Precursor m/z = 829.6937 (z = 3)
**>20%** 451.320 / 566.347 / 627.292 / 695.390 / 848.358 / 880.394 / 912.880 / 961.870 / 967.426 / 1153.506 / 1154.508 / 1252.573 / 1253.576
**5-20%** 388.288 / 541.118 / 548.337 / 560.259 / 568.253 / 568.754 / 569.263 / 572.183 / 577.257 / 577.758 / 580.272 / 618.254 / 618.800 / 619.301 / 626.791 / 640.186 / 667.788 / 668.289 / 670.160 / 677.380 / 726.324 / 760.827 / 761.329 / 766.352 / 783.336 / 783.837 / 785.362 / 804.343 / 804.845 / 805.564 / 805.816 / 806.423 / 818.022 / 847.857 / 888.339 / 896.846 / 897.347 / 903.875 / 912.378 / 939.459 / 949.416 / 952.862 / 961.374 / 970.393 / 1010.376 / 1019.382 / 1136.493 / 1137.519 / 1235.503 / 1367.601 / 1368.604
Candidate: (+304.21)-C(+57.02)DWNSWVDT(+79.97)DEEDK(+304.21) - 99%
Precursor mass error: -0.1 ppm
Source protein: HSP90 co-chaperone p23 (PF3D7_1453700, Q8IKU1)
Protein's organism: Plasmodium falciparum
Measured neutral mass: 2486.059 Da
Peak labels: 451.320 -> y1; 566.347 -> y2; 695.390 -> y3; 939.459 -> y5; 1235.503 -> y7; 618.254 -> y7++; 667.788 -> y8++; 760.827 -> y9++; 804.343 -> y10++; 580.272 -> b2; 766.352 -> b3; 880.394 -> b4; 967.426 -> b5; 1153.506 -> b6; 1252.573 -> b7; 1367.601 -> b8; 548.337 -> y2-H2O; 677.380 -> y3-H2O; 806.423 -> y4-H2O; 1137.519 -> y7-H3PO4; 569.263 -> y7-H3PO4++; 618.800 -> y8-H3PO4++; 949.416 -> b5-H2O; 541.118 -> internal-DT(+79.97)DE; 619.301 -> y8-H3PO4++ isotope; 668.289 -> y8++ isotope; 761.329 -> y9++ isotope; 804.845 -> y10++ isotope; 1154.508 -> b6 isotope; 1253.576 -> b7 isotope; 1368.604 -> b8 isotope

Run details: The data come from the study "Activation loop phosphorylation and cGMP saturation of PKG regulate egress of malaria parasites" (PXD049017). Organism: Plasmodium falciparum 3D7. Sample conditions: strain: 3D7; material: schizonts; treatment: compound 2 for 2 h then washout for 15 min; extract: phosphopeptides (SMOAC TiO2 and Fe-NTA), high pH reversed-phase fraction; tmt mix: PKG-GFP control, pkg T695A and pkg T695E lines (rapamycin treated), 3 biological x 2 technical replicates; fraction: 4. Digestion was done with trypsin. The spectra come from Orbitrap Eclipse, and fragmentation was by CID.